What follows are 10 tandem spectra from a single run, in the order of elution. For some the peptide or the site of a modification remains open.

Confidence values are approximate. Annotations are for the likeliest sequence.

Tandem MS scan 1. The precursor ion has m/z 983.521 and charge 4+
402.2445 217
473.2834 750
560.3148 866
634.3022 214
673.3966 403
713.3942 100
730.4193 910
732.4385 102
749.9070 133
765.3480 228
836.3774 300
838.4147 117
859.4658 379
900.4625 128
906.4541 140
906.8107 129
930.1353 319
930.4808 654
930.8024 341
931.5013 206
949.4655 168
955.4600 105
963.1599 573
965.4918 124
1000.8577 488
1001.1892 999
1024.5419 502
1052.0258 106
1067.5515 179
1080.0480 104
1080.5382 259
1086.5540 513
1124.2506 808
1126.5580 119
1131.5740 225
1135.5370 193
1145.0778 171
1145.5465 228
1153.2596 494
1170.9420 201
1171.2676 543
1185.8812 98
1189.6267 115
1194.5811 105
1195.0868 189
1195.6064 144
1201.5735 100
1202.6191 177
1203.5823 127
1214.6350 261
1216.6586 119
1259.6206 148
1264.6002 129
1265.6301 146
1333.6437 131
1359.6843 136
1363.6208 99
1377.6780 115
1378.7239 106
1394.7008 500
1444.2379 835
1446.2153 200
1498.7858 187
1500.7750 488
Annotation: 402.2445 (y3), 473.2834 (y4), 560.3148 (y5), 673.3966 (y6), 730.4193 (y7), 859.4658 (y8), 713.3942 (y7-NH3)
Proposed sequence: LGNQGLEEIIQLPLSAEESSQLAHSAAVIAEGISALNR with an M+2 precursor
Chance of being right: 0.35
Competing matches: LGN[+0.9840]QGLEEIIQLPLSAEESSQLAHSAAVIAEGISALNR with an M+1 precursor (0.15)
The extra dalton could be deamidation or an isotope peak.

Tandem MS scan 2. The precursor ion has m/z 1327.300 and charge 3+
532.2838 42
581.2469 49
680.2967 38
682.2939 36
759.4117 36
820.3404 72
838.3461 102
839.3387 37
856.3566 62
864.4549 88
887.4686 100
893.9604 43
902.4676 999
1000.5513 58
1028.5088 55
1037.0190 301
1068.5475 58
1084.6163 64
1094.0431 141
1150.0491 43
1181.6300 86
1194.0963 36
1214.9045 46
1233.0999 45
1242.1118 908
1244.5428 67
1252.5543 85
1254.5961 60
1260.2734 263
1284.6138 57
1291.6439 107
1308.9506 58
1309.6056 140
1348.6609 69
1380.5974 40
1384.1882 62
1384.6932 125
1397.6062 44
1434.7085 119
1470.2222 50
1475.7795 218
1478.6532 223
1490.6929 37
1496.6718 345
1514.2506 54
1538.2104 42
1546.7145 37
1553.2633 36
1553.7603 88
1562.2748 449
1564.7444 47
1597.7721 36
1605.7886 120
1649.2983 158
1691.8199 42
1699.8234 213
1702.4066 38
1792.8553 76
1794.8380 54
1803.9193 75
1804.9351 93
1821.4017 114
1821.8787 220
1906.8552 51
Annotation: 532.2838 (y5), 759.4117 (y7), 887.4686 (y8), 1000.5513 (y9), 1475.7795 (y14), 1803.9193 (y17), 902.4676 (y17^2), 1037.0190 (y20^2), 1094.0431 (y21^2), 1242.1118 (y24^2), 1291.6439 (y25^2), 1348.6609 (y26^2), 1384.1882 (y27^2), 1434.7085 (y28^2), 1470.2222 (y29^2), 1562.2748 (y31^2), 1605.7886 (y32^2), 1649.2983 (y33^2), 1699.8234 (y34^2), 1260.2734 (y37^3), 581.2469 (b5), 682.2939 (b6), 856.3566 (b8), 1397.6062 (b14), 1496.6718 (b15), 1906.8552 (b19), 1252.5543 (b25^2), 1546.7145 (b31^2), 893.9604 (y17-NH3^2), 1028.5088 (y20-NH3^2), 1233.0999 (y24-H2O^2), 1553.2633 (y31-H2O^2), 1553.7603 (y31-NH3^2), 838.3461 (b8-H2O), 1478.6532 (b15-H2O), 1538.2104 (b31-NH3^2), 1384.6932 (y27^2 iso1), 1804.9351 (y17 iso1)
Proposed sequence: EAHGWTSSPSATANVPAQNPGDGRDSSSTLIQQVGQTAR with an M+1 precursor
Chance of being right: 0.99

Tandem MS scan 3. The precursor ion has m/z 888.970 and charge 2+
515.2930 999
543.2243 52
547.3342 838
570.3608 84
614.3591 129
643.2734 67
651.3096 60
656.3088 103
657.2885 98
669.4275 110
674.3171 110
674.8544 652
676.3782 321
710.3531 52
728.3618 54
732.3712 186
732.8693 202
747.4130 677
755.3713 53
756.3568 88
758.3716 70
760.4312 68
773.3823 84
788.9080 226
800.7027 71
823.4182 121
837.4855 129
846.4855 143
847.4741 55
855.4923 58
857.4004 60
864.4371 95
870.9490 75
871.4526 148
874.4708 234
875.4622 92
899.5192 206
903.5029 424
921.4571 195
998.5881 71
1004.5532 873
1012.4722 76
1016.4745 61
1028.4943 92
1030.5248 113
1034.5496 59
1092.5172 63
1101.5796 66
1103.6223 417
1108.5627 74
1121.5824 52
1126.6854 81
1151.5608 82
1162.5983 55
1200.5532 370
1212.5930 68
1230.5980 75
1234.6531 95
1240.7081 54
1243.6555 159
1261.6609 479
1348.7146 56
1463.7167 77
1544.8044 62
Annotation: 547.3342 (y4), 676.3782 (y5), 747.4130 (y6), 846.4855 (y7), 903.5029 (y8), 1004.5532 (y9), 1103.6223 (y10), 1234.6531 (y11), 1348.7146 (y12), 674.8544 (y12^2), 1463.7167 (y13), 732.3712 (y13^2), 788.9080 (y14^2), 674.3171 (b6), 773.3823 (b7), 1030.5248 (b10), 1230.5980 (b12), 656.3088 (b6-H2O), 657.2885 (b6-NH3), 755.3713 (b7-H2O), 756.3568 (b7-NH3), 857.4004 (b8-NH3), 1212.5930 (b12-H2O), 732.8693 (y13^2 iso1)
Proposed sequence: SLIN[+0.9840]NMVTGVAQ[+0.9840]PFKR
Chance of being right: 0.99

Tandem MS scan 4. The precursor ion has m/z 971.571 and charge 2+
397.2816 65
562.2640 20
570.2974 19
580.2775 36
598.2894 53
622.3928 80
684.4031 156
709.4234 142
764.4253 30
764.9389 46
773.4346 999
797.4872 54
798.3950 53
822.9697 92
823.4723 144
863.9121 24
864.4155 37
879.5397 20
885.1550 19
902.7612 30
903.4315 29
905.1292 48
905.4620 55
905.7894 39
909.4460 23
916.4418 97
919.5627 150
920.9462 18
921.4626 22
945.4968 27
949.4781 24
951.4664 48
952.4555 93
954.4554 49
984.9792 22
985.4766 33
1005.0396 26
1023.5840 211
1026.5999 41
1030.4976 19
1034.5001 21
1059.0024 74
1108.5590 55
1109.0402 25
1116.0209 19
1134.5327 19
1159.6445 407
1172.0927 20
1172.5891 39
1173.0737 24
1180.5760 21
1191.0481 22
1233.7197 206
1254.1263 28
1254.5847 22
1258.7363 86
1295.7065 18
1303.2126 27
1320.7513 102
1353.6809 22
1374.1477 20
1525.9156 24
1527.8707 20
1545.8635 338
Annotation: 684.4031 (y6), 797.4872 (y7), 1023.5840 (y9), 1233.7197 (y11), 1320.7513 (y12), 1545.8635 (y15), 773.4346 (y15^2), 822.9697 (y16^2), 397.2816 (b4), 622.3928 (b7), 709.4234 (b8), 919.5627 (b10), 1258.7363 (b13), 764.4253 (y15-H2O^2), 823.4723 (y16^2 iso1)
Proposed sequence: LAIVPGASPIPELPGIQ[+0.9840]IR
Chance of being right: 0.85

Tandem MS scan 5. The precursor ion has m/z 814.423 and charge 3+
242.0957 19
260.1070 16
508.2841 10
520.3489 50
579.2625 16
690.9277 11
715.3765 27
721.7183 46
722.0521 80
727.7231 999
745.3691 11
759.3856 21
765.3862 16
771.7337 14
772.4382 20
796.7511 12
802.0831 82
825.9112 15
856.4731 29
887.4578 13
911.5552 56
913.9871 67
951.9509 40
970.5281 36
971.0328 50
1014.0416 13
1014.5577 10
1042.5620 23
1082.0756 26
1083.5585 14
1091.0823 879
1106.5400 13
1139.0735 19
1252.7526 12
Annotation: 520.3489 (y4), 772.4382 (y6), 887.4578 (y7), 508.2841 (y8^2), 856.4731 (y15^2), 913.9871 (y16^2), 970.5281 (y17^2), 1014.0416 (y18^2), 1042.5620 (y19^2), 1091.0823 (y20^2), 727.7231 (y20^3), 260.1070 (b2), 1082.0756 (y20-H2O^2), 242.0957 (b2-H2O), 825.9112 (b16-H2O^2), 951.9509 (b18-H2O^2), 1139.0735 (b21-NH3^2), 971.0328 (y17^2 iso1)
Proposed sequence: QMPGSLDQALAALEKDHDFLLK with an M+1 precursor
Chance of being right: 0.90

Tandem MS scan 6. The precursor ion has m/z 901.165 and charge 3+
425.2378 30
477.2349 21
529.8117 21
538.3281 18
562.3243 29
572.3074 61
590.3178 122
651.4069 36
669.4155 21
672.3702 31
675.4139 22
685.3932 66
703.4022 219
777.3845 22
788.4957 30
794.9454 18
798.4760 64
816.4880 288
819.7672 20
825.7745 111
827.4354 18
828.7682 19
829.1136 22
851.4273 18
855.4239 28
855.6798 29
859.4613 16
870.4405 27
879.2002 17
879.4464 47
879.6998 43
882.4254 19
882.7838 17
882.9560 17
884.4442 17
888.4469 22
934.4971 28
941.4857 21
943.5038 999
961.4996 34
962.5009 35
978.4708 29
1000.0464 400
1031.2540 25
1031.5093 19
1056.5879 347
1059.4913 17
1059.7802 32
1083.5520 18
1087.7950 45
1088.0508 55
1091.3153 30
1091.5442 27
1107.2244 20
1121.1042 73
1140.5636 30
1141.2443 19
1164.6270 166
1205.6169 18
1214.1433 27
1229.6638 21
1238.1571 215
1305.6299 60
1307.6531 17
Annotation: 794.9454 (y13^2), 859.4613 (y14^2), 943.5038 (y16^2), 1000.0464 (y17^2), 1056.5879 (y18^2), 1121.1042 (y19^2), 1164.6270 (y20^2), 1238.1571 (y21^2), 825.7745 (y21^3), 590.3178 (b5), 703.4022 (b6), 816.4880 (b7), 1214.1433 (b21^2), 934.4971 (y16-H2O^2), 572.3074 (b5-H2O), 685.3932 (b6-H2O), 798.4760 (b7-H2O), 562.3243 (a5), 788.4957 (a7), 477.2349 (internal-LFSE)
Proposed sequence: ILFSEILPAQ[+0.9840]IPFSEINRELN[+0.9840]KK
Chance of being right: 0.45
Competing matches: ILFSEILPAQ[+0.9840]IPFSEIN[+0.9840]RELNKK (0.35)
The doubt is over which residue is modified.

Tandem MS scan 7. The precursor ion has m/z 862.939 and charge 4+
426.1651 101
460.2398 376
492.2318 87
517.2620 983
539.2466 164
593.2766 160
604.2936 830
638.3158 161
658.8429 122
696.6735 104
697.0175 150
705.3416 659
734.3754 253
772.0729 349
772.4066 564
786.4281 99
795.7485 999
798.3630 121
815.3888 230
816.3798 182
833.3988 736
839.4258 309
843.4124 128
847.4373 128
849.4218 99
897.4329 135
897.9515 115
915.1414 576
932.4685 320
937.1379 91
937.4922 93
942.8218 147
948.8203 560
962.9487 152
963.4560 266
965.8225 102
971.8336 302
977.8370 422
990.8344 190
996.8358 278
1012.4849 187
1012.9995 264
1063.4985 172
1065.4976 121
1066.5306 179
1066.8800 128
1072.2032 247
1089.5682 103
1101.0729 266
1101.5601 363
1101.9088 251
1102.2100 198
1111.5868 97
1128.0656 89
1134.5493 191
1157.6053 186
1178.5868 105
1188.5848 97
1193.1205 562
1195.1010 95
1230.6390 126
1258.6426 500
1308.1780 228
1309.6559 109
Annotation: 460.2398 (y4), 517.2620 (y5), 604.2936 (y6), 705.3416 (y7), 833.3988 (y8), 932.4685 (y9), 1063.4985 (y10), 1134.5493 (y11), 696.6735 (b18^3), 734.3754 (b19^3), 1157.6053 (b20^2), 772.0729 (b20^3), 1193.1205 (b21^2), 795.7485 (b21^3), 1258.6426 (b22^2), 839.4258 (b22^3), 1308.1780 (b23^2), 915.1414 (b24^3), 948.8203 (b25^3), 977.8370 (b26^3), 996.8358 (b27^3), 1072.2032 (b29^3), 815.3888 (y8-H2O), 816.3798 (y8-NH3), 772.4066 (b20^3 iso1)
Proposed sequence: ALEETKPFKDDFVSTEHLLLAMVQTSGPESK with an M+1 precursor
Chance of being right: 0.90

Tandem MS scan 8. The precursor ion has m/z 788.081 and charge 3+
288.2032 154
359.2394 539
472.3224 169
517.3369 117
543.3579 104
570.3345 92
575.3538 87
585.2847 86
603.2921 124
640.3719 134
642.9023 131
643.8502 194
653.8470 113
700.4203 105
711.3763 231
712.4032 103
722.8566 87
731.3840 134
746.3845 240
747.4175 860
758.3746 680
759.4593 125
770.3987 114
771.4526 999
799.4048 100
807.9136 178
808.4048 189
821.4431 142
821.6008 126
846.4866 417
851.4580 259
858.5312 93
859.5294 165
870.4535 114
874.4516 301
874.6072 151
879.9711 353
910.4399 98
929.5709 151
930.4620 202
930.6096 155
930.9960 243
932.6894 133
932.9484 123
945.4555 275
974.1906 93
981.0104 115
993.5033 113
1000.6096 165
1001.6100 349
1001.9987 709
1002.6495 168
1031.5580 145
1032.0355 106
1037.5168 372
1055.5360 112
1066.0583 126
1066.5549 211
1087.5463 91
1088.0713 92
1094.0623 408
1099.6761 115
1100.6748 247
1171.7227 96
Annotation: 288.2032 (y2), 359.2394 (y3), 472.3224 (y4), 543.3579 (y5), 747.4175 (y7), 846.4866 (y8), 1031.5580 (y10), 653.8470 (y13^2), 746.3845 (y15^2), 851.4580 (y17^2), 879.9711 (y18^2), 981.0104 (y20^2), 603.2921 (b6), 870.4535 (b9), 1055.5360 (b11), 1087.5463 (y22-NH3^2), 585.2847 (b6-H2O), 1037.5168 (b11-H2O)
Proposed sequence: GIETTTGPLGQGFANAVGM[+15.9949]ALALR with an M+1 precursor
Chance of being right: 0.99

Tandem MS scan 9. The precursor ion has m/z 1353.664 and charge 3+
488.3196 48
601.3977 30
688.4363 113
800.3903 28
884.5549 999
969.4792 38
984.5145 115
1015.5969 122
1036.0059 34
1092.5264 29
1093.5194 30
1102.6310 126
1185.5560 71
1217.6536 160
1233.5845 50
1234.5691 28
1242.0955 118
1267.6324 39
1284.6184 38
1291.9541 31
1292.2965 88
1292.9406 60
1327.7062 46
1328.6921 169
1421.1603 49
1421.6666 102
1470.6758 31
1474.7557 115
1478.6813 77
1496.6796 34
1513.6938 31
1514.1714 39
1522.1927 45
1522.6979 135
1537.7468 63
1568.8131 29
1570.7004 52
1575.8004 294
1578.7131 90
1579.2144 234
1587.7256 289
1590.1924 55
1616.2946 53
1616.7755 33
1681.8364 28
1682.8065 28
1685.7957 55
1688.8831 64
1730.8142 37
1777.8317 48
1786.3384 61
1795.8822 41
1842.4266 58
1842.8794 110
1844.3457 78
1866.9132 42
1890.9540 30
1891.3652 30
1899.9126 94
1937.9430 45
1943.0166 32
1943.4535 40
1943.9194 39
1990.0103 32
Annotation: 488.3196 (y4), 601.3977 (y5), 688.4363 (y6), 884.5549 (y8), 1015.5969 (y9), 1102.6310 (y10), 1217.6536 (y11), 1474.7557 (y13), 1575.8004 (y14), 1688.8831 (y15), 1990.0103 (y17), 1537.7468 (y28^2), 1291.9541 (y35^3), 984.5145 (b9), 1267.6324 (b12), 1682.8065 (b16), 1795.8822 (b17), 1866.9132 (b18), 1937.9430 (b19), 969.4792 (b19^2), 1092.5264 (b21^2), 1185.5560 (b22^2), 1242.0955 (b23^2), 1421.1603 (b26^2), 1478.6813 (b27^2), 1522.1927 (b28^2), 1587.7256 (b29^2), 1685.7957 (b31^2), 1327.7062 (y12-H2O), 1328.6921 (y12-NH3), 1233.5845 (b23-NH3^2), 1513.6938 (b28-NH3^2), 1578.7131 (b29-H2O^2), 1579.2144 (b29-NH3^2), 1292.2965 (y35^3 iso1), 1421.6666 (b26^2 iso1), 1522.6979 (b28^2 iso1)
Proposed sequence: ALPNMAVMRPADANETLAAMDWITEQDSMPVSLILSR with an M+1 precursor
Chance of being right: 0.99

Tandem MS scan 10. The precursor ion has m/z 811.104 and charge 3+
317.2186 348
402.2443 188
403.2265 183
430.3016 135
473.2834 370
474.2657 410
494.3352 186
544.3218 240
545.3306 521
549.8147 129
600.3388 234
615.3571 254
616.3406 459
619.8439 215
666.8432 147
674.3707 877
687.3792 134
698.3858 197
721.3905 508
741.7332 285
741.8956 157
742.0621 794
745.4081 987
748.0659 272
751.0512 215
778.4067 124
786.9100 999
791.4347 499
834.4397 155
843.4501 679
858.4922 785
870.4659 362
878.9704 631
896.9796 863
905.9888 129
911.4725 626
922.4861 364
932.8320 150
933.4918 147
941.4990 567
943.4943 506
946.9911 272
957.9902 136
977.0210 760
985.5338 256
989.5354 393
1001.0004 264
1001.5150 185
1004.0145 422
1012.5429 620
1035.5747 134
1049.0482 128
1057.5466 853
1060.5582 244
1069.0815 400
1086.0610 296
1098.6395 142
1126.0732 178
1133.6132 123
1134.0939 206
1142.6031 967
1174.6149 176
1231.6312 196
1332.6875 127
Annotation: 317.2186 (y3), 430.3016 (y4), 545.3306 (y5), 674.3707 (y6), 745.4081 (y7), 858.4922 (y8), 989.5354 (y9), 1174.6149 (y11), 1231.6312 (y12), 1332.6875 (y13), 666.8432 (y13^2), 985.5338 (b9), 549.8147 (b10^2), 600.3388 (b11^2), 721.3905 (b14^2), 786.9100 (b15^2), 843.4501 (b16^2), 878.9704 (b17^2), 943.4943 (b18^2), 1001.0004 (b19^2), 1057.5466 (b20^2), 1086.0610 (b21^2), 1142.6031 (b22^2), 619.8439 (b12-H2O^2), 778.4067 (b15-NH3^2), 834.4397 (b16-H2O^2), 870.4659 (b17-NH3^2), 1134.0939 (b22-NH3^2)
Proposed sequence: KAMLEDIAILTGGQMIAEDLGLK with an M+1 precursor
Chance of being right: 0.99

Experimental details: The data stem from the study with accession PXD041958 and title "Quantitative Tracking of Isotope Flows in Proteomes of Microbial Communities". The sample: organism: acid mine drainage microbial community; material: biofilm; time: time point 0; setting: laboratory bioreactor, 40 °C, aerobic. The protease used was trypsin. Instrument: LTQ Orbitrap Velos (fragmentation by CID).